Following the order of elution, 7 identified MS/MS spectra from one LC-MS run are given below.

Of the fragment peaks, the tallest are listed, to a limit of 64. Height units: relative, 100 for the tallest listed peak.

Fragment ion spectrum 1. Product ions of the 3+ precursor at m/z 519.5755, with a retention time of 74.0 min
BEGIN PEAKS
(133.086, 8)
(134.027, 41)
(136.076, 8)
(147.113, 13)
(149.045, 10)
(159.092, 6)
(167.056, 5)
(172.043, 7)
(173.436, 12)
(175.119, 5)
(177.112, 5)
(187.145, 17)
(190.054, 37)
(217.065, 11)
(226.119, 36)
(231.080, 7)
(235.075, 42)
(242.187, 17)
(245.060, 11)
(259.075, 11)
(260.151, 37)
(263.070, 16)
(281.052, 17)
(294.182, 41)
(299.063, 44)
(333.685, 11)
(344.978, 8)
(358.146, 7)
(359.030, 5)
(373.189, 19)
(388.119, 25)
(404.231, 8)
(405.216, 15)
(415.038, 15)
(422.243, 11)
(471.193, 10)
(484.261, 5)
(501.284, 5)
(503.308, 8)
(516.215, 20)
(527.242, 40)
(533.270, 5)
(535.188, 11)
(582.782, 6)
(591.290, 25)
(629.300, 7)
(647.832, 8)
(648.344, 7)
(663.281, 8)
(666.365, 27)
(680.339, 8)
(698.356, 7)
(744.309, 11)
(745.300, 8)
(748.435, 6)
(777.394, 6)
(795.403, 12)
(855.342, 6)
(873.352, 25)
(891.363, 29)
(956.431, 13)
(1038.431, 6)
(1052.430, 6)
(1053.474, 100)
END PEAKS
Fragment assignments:
- 147.11: y1 +K
- 294.18: y2 +F
- 422.24: y3 +Q
- 260.15: y4^2+ +P
- 666.37: y5 +F
- 333.69: y5^2+
- 795.40: y6 +E
- 956.43: y7 +C[+58.0055]
- 1053.47: y8 +P
- 527.24: y8^2+
- 591.29: y9^2+ +K
- 647.83: y10^2+ +L
- 698.36: y11^2+ +T
- 263.07: b2 +C[+58.0055]T
- 891.36: b7
- 1038.43: b8 +F
- 404.23: y3-18
- 405.22: y3-17
- 501.28: y4-18
- 777.39: y6-18
- 245.06: b2-18
- 358.15: b3-18
- 744.31: b6-18
- 745.30: b6-17
- 873.35: b7-18
- 134.03: a1
- 235.08: a2
- 226.12: internal-PQ
- 231.08: internal-PC[+58.0055]-28
- 242.19: internal-LK
- 259.08: internal-PC[+58.0055]
- 373.19: internal-FPQ
- 388.12: internal-PC[+58.0055]E
- 516.22: internal-KPC[+58.0055]E
- 535.19: internal-PC[+58.0055]EF
- 648.34: y10^2+ 13C
Ranking:
1. C[+58.0055]TLKPC[+58.0055]EFPQFK [fairly high, 90%]
Measured neutral mass: 1555.705 Da

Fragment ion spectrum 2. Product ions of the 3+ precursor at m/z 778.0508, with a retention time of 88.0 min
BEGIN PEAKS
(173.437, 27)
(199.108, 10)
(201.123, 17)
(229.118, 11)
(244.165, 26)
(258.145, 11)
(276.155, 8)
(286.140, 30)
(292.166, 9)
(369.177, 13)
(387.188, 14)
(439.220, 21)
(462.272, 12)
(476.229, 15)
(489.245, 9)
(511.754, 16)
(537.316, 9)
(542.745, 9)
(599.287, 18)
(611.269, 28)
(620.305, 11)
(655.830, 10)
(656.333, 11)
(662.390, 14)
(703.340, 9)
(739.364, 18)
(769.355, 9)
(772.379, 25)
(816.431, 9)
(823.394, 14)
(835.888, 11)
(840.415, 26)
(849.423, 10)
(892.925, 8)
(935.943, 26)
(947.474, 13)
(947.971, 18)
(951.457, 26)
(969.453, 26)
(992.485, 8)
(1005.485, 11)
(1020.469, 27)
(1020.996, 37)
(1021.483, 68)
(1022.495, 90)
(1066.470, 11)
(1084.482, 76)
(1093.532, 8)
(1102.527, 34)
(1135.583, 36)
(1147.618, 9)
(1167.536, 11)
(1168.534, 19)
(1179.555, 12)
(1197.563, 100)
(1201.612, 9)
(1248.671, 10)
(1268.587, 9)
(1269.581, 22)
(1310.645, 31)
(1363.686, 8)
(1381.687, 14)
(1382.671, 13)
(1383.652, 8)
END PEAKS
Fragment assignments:
- 276.16: y2 +EK
- 439.22: y3 +Y
- 611.27: y5 +GD
- 739.36: y6 +K
- 840.42: y7 +T
- 969.45: y8 +E
- 1084.48: y9 +D
- 542.75: y9^2+
- 1197.56: y10 +L
- 599.29: y10^2+
- 1310.65: y11 +I
- 655.83: y11^2+
- 1381.69: y12 +A
- 835.89: y14^2+ +C[+58.0055]Q
- 935.94: y16^2+ +SL
- 992.49: y17^2+ +I
- 1021.00: y18^2+ +G
- 1102.53: y19^2+ +Y
- 292.17: b2 +KY
- 462.27: b4 +GI
- 662.39: b6 +SL
- 951.46: b8 +C[+58.0055]Q
- 1022.50: b9 +A
- 511.75: b9^2+
- 1135.58: b10 +I
- 1248.67: b11 +L
- 1363.69: b12 +D
- 947.47: b17^2+
- 1093.53: b19^2+ +YE
- 258.15: y2-18
- 1066.47: y9-18
- 1179.56: y10-18
- 772.38: precursor-17^3+
- 201.12: internal-IS
- 229.12: internal-LD
- 656.33: y11^2+ 13C
- 947.97: b17^2+ 13C
- 1021.48: y18^2+ 13C
- 1382.67: y12 13C
- 1383.65: y12 13C2
Ranking:
1. KYGISLC[+58.0055]QAILDETKGDYEK [fairly high, 90%]
Taxon: Mus musculus | Measured neutral mass: 2331.131 Da

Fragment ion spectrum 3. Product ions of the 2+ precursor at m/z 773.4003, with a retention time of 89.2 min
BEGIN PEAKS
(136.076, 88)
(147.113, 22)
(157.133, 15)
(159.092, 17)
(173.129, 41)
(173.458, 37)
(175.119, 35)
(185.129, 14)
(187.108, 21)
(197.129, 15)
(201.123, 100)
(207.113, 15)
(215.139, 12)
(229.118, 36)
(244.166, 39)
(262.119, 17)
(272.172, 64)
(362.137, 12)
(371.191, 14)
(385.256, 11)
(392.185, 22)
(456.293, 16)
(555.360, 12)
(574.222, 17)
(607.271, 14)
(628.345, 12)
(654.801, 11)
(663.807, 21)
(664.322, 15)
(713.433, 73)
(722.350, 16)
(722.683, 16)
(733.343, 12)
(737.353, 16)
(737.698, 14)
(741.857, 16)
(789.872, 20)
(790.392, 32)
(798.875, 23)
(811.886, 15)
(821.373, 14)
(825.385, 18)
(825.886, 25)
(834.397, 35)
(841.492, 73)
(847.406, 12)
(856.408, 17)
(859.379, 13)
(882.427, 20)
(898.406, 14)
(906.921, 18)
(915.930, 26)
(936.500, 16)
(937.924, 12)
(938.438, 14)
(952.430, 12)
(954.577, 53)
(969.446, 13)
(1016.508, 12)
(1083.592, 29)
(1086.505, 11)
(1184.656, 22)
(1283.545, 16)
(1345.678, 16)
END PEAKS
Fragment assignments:
- 175.12: y1 +R
- 272.17: y2 +P
- 385.26: y3 +I
- 456.29: y4 +A
- 555.36: y5 +V
- 713.43: y7 +GT
- 841.49: y8 +Q
- 954.58: y9 +L
- 1184.66: y11 +TE
- 1345.68: y12 +C[+58.0055]
- 201.12: b2 +SL
- 362.14: b3 +C[+58.0055]
- 574.22: b5-18
- 173.13: a2
- 371.19: internal-ELQ
Ranking:
1. SLC[+58.0055]TELQGTVAIPR [fairly high, 90%]
Taxon: Mus musculus | Measured neutral mass: 1544.786 Da

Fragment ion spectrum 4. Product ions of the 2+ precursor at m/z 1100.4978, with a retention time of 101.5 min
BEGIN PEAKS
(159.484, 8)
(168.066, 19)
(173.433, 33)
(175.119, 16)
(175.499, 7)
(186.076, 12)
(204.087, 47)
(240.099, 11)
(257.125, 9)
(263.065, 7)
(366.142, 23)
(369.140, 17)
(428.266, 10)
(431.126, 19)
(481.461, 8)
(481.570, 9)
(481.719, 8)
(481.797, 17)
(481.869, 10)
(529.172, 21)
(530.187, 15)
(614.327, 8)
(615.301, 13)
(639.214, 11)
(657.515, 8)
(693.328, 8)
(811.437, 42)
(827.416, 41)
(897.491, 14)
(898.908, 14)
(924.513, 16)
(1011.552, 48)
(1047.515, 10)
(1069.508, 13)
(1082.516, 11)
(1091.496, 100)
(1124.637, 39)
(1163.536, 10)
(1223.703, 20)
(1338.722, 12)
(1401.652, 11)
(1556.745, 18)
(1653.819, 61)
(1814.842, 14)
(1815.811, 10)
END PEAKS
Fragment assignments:
- 175.12: y1 +R
- 811.44: y7
- 924.51: y8 +L
- 1011.55: y9 +S
- 1124.64: y10 +L
- 1223.70: y11 +V
- 1338.72: y12 +D
- 1556.75: y14 +GC[+58.0055]
- 1653.82: y15 +P
- 827.42: y15^2+
- 1814.84: y16 +C[+58.0055]
- 257.13: b2 +QQ
- 898.91: y16-18^2+
- 240.10: b2-17
- 369.14: b3-17
- 529.17: b4-18
- 1091.50: precursor-18^2+
- 431.13: internal-PGC[+58.0055]D
- 530.19: internal-PGC[+58.0055]DV
Ranking:
1. QQEC[+58.0055]PGC[+58.0055]DVLSLGTYTTIR [fairly high, 90%]
Taxon: Mus musculus | Measured neutral mass: 2198.981 Da

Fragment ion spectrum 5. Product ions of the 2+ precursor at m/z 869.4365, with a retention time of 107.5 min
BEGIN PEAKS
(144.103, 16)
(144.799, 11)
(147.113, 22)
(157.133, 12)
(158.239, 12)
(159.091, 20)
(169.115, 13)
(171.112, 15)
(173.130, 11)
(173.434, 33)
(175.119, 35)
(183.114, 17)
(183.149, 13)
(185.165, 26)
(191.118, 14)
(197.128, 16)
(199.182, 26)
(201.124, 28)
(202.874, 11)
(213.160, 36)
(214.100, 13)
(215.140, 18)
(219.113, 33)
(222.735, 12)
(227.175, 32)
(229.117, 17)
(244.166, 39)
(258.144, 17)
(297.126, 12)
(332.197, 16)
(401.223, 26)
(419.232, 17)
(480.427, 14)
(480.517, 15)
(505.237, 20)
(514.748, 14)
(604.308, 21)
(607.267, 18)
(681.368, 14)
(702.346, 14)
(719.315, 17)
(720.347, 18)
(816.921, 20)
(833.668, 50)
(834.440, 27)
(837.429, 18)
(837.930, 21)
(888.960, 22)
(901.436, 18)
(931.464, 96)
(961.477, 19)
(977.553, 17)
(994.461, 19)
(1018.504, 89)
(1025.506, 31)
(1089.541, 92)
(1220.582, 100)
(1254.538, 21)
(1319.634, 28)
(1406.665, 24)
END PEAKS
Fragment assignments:
- 175.12: y1 +R
- 834.44: y7
- 931.46: y8 +P
- 1018.50: y9 +S
- 1089.54: y10 +A
- 1220.58: y11 +M
- 1319.63: y12 +V
- 1406.67: y13 +S
- 219.11: b2 +AF
- 332.20: b3 +L
- 419.23: b4 +S
- 401.22: b4-18
- 702.35: b7-18
- 191.12: a2
- 171.11: internal-GL
- 173.13: internal-LS-28
- 183.11: internal-LS-18
- 201.12: internal-LS
Ranking:
1. AFLSVMASPQSLC[+58.0055]GLR [fairly high, 90%]
Taxon: Mus musculus | Measured neutral mass: 1736.858 Da

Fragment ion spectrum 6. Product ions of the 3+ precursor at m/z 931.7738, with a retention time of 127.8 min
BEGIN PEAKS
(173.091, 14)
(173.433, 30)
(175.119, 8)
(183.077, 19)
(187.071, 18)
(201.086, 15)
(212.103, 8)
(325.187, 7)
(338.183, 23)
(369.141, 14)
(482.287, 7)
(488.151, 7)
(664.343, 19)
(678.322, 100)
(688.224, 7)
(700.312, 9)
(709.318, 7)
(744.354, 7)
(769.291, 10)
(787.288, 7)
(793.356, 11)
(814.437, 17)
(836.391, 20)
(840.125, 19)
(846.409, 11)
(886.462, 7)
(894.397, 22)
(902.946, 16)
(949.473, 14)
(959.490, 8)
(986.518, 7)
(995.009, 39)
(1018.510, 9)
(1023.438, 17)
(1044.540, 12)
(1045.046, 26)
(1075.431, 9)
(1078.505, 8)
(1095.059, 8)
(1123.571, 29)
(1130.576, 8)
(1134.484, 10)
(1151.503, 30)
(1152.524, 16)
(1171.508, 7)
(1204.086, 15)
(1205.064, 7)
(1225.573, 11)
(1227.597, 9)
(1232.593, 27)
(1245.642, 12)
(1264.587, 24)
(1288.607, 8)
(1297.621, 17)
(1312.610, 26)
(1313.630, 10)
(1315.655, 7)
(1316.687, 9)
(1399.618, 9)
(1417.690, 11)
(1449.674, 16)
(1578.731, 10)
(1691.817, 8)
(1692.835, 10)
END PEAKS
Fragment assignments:
- 664.34: y6
- 836.39: y8 +GD
- 949.47: y9 +L
- 1078.51: y10 +E
- 1225.57: y11 +F
- 1312.61: y12 +S
- 1449.67: y13 +H
- 1578.73: y14 +E
- 1691.82: y15 +L
- 846.41: y15^2+
- 902.95: y16^2+ +L
- 959.49: y17^2+ +L
- 995.01: y18^2+ +A
- 1044.54: y19^2+ +V
- 1095.06: y20^2+ +T
- 1123.57: y21^2+ +G
- 1204.09: y22^2+ +C[+58.0055]
- 1232.59: y23^2+ +G
- 201.09: b2 +EA
- 1288.61: y24-17^2+
- 183.08: b2-18
- 369.14: b4-18
- 688.22: b7-18
- 787.29: b8-18
- 173.09: a2
- 187.07: internal-EG
- 1045.05: y19^2+ 13C
- 1313.63: y12 13C
- 1692.84: y15 13C
Ranking:
1. EAEGC[+58.0055]GTVALLLEHSFELGDGANFQK [fairly high, 90%]
Taxon: Mus musculus | Measured neutral mass: 2792.300 Da

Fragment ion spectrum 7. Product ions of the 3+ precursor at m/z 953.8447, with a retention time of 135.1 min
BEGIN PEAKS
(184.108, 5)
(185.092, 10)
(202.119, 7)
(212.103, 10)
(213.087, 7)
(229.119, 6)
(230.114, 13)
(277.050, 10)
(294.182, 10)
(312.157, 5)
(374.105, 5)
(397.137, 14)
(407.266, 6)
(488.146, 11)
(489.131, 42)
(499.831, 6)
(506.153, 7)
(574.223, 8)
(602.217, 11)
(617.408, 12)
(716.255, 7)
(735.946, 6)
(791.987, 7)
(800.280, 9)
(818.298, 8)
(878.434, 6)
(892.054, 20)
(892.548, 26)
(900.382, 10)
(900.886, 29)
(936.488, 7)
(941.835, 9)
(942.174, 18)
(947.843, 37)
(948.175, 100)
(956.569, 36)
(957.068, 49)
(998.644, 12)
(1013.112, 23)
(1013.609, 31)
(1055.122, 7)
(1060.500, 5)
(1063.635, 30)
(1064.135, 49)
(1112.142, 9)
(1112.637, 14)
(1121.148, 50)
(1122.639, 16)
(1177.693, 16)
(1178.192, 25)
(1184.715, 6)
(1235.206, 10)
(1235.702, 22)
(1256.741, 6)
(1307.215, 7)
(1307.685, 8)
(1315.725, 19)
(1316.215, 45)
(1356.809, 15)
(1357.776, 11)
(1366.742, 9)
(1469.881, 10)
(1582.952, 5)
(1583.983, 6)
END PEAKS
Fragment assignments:
- 294.18: y2 +FK
- 407.27: y3 +L
- 617.41: y5 +PL
- 998.64: y8 +RPK
- 499.83: y8^2+
- 1184.72: y10 +AD
- 1356.81: y12 +TA
- 1469.88: y13 +L
- 1582.95: y14 +L
- 791.99: y14^2+
- 892.05: y16^2+ +SL
- 956.57: y17^2+ +E
- 1013.11: y18^2+ +L
- 1063.64: y19^2+ +T
- 1121.15: y20^2+ +D
- 1177.69: y21^2+ +L
- 1235.21: y22^2+ +D
- 1315.73: y23^2+ +C[+58.0055]
- 230.11: b2 +QT
- 506.15: b4 +C[+58.0055]D
- 1055.12: y19-17^2+
- 1112.14: y20-18^2+
- 1112.64: y20-17^2+
- 1307.22: y23-17^2+
- 212.10: b2-18
- 213.09: b2-17
- 374.11: b3-17
- 488.15: b4-18
- 489.13: b4-17
- 602.22: b5-17
- 716.26: b6-18
- 818.30: b7-17
- 202.12: a2
- 947.84: precursor-18^3+
- 948.18: precursor-17^3+
- 229.12: internal-DL
- 277.05: internal-C[+58.0055]D
- 892.55: y16^2+ 13C
- 957.07: y17^2+ 13C
- 1013.61: y18^2+ 13C
- 1064.14: y19^2+ 13C
- 1178.19: y21^2+ 13C
- 1235.70: y22^2+ 13C
- 1316.22: y23^2+ 13C
Ranking:
1. QTC[+58.0055]DLDTLESLLLTAADRPKPLLFK [fairly high, 90%]
Taxon: Mus musculus | Measured neutral mass: 2858.512 Da

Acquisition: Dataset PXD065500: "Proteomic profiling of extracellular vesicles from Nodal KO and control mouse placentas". The sample was sourced from Mus musculus. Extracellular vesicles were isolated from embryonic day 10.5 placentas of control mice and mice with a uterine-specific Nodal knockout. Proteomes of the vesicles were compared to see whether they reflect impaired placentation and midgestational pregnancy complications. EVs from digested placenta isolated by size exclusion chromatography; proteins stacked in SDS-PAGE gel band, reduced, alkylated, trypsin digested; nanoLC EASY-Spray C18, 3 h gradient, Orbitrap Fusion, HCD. The protein sample was treated with trypsin for digestion. The mass spectrometer used for acquisition was Orbitrap Fusion.